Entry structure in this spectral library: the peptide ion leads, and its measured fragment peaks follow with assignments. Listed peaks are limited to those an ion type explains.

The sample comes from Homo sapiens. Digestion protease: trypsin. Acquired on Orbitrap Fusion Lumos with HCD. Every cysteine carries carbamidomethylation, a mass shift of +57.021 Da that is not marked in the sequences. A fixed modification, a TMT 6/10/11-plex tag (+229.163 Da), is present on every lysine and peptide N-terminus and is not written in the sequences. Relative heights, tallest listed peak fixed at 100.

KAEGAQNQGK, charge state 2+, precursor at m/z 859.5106
230.169	100	cleaved tag
376.275	25	y1
433.297	34	y2
559.432	13	a1
561.356	17	y3
587.427	54	b1
643.358	10	b8++
658.466	23	b2
675.398	21	y4
759.515	9	a3
787.508	48	b3
803.453	12	y5
844.527	15	b4
850.506	39	prec-H2O++
850.998	99	prec-NH3++
874.493	7	y6
887.564	12	a5
915.566	18	b5
931.513	44	y7
1043.621	20	b6
1060.564	24	y8
1114.577	7	y9-NH3
1131.597	57	y9
1157.670	22	b7
1257.733	7	a8
1285.734	22	b8
1342.746	12	b9
Probability correct: 0.99

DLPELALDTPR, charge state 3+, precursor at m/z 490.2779
157.133	8	internal LA-CO
158.092	2	y1-NH3
175.119	8	y1
185.129	3	internal LA
201.123	2	internal LD-CO
227.103	4	internal PE
229.118	2	internal LD
230.170	8	cleaved tag
255.145	15	y2-NH3
272.172	9	y2
345.198	17	b1
355.209	2	y3-H2O
356.194	2	y3-NH3
373.220	31	y3
430.288	8	a2
458.282	59	b2
470.237	6	y4-H2O
488.247	32	y4
555.335	5	b3
583.323	2	y5-H2O
601.332	34	y5
654.359	2	y6-H2O
656.383	16	a4
672.368	33	y6
684.377	100	b4
769.468	6	a5
785.452	9	y7
797.461	22	b5
840.503	1	a6
868.499	12	b6
914.489	2	y8
Probability correct: 0.99